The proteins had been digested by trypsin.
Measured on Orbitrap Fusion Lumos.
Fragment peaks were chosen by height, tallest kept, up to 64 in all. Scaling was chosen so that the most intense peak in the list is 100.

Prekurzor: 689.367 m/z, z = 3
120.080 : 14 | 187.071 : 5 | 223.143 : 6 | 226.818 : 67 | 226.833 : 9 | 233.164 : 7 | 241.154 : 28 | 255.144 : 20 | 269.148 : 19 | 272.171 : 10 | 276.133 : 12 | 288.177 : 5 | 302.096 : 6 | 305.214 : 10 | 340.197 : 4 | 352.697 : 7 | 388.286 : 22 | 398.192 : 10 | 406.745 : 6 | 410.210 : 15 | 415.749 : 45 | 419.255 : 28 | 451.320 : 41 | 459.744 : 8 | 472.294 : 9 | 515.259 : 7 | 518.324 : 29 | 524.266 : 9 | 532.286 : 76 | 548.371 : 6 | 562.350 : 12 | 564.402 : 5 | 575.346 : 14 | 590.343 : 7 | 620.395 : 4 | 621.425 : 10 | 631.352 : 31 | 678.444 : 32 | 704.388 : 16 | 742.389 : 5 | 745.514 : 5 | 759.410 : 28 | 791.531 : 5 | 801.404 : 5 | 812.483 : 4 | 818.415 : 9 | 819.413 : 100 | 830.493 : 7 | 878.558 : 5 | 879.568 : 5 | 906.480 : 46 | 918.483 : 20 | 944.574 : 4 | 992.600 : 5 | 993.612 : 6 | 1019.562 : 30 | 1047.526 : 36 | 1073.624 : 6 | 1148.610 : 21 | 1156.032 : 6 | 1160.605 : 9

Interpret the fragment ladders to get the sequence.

Given a precursor m/z of 689.367 and a charge of 3+, the neutral mass equals 2065.079 Da.

Starting from water plus a proton (19.018), the y series reads from the C-terminus:
y2 272.171: +253.153 = a gap that may be P + R (this step gives no order)
y4 532.286: +260.115 = a gap that may be L/I + M(+15.99), or P + Y (this step gives no order)
y5 631.352: +99.066 = V
y6 759.410: +128.058 = Q
y7 906.480: +147.070 = F
y8 1019.562: +113.082 = L/I
y9 1148.610: +129.048 = E
Remainder from the last y ion to MH+: 917.48 = a gap of unknown composition

Series: b; read from: N-terminus; start: a proton (1.007):
b1 419.255: +418.248 = N with the terminal +304.21
b2 518.324: +99.069 = V
b3 575.346: +57.022 = G
b4 704.388: +129.042 = E
b5 819.413: +115.025 = D
b6 918.483: +99.070 = V
b7 1047.526: +129.043 = E
b8 1160.605: +113.079 = L/I

Combined: (+304.21)-NVGEDVELFQV(260.115 Da)(253.153 Da). These steps give only the mass of each gap. Leu and Ile weigh the same, so both are written L.

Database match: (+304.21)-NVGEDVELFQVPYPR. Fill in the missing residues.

260.115 Da is PY, whose residues add up to 260.116.
253.153 Da is PR, whose residues add up to 253.154.
The whole peptide comes to 2065.080 Da, against 2065.079 measured.

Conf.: 99%
Annotation: 272.17 (y2); 532.29 (y4); 631.35 (y5); 759.41 (y6); 906.48 (y7); 1019.56 (y8); 1148.61 (y9); 419.26 (b1); 518.32 (b2); 575.35 (b3); 704.39 (b4); 819.41 (b5); 918.48 (b6); 1047.53 (b7); 1160.61 (b8); 255.14 (y2-NH3); 515.26 (y4-NH3); 742.39 (y6-NH3); 801.40 (b5-H2O); 187.07 (internal-GE); 276.13 (internal-FQ); 302.10 (internal-GED); 120.08 (imm(F)); 305.21 (cleaved tag)